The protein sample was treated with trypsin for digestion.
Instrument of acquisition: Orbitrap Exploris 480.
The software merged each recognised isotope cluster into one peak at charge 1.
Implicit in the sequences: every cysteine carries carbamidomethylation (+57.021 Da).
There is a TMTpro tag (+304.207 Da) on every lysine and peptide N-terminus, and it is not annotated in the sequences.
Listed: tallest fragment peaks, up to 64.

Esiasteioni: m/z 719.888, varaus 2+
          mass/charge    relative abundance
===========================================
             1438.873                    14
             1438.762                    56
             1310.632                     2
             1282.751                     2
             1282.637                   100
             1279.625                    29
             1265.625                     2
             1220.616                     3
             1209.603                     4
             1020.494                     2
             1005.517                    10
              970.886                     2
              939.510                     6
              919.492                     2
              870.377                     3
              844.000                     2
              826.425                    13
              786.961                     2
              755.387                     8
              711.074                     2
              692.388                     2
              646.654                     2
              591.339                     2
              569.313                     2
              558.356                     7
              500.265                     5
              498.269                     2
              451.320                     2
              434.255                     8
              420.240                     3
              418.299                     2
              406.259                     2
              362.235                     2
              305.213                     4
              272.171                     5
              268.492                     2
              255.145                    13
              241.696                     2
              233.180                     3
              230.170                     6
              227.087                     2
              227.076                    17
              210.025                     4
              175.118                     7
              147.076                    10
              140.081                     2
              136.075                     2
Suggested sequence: ESYAALPMPR, probability 0.99
Mods: only the fixed ones | Chemical formula: C58[13C]7H104N14[15N]2O18S | Explained intensity: 36% | Backbone bonds with an ion: 6 of 9 | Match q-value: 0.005 | Observed mass: 1437.761 Da
Annotation:
- imm(Y), 136.075
- y(1)+, 175.118
- y(2)-NH3+, 255.145
- y(2)+, 272.171
- tag ion, 305.213
- a(1)+, 406.259
- b(1)+, 434.255
- y(4)+, 500.265
- b(4)+, 755.387
- b(5)+, 826.425
- b(6)+, 939.510
- y(9)+, 1005.517
- p+, 1438.762